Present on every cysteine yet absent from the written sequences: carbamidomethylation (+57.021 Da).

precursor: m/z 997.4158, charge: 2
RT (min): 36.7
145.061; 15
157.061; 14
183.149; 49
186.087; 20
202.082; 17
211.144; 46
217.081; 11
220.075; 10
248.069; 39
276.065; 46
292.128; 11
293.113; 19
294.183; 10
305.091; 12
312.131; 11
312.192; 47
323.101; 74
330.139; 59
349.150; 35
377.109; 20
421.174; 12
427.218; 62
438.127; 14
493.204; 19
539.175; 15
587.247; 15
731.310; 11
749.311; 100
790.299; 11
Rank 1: NSQYGQFYEQPLTDCSG, probability 90%
Modified residues: only the fixed ones | Intensity explained: 94% | Bond coverage: 7 of 16 | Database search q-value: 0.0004 | Residues whose order the peaks leave open: N1-S2, G5-Q10, P11-L12, C15-G17
Interpreted peaks:
| m/z | ion |
|---|---|
| 323.10 | y3 |
| 438.13 | y4 |
| 539.18 | y5 |
| 749.31 | y7 |
| 202.08 | b2 |
| 330.14 | b3 |
| 493.20 | b4 |
| 145.06 | y2-H2O |
| 305.09 | y3-H2O |
| 731.31 | y7-H2O |
| 312.13 | b3-H2O |
| 183.15 | PL-CO internal |
| 186.09 | GQ internal |
| 211.14 | PL internal |
| 217.08 | TD internal |
| 220.08 | CS-CO internal |
| 248.07 | CS internal |
| 276.07 | DC internal |
| 292.13 | QY internal |
| 293.11 | YE internal |
| 312.19 | PLT internal |
| 349.15 | QYG internal |
| 377.11 | TDC internal |
| 427.22 | PLTD internal |
| 587.25 | PLTDC internal |

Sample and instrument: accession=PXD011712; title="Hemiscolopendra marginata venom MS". Taxon: Hemiscolopendra marginata. Whole venom (5 ug) trypsin-digested (ProteoExtract kit), spiked with three E. coli standard proteins; nanoLC (Acclaim PepMap C18, 60 min gradient) on Q Exactive HF, data-dependent top-20 HCD, label-free. Recorded for this sample: material: whole venom; treatment: spiked with E. coli protein standards. Protein cleavage by trypsin.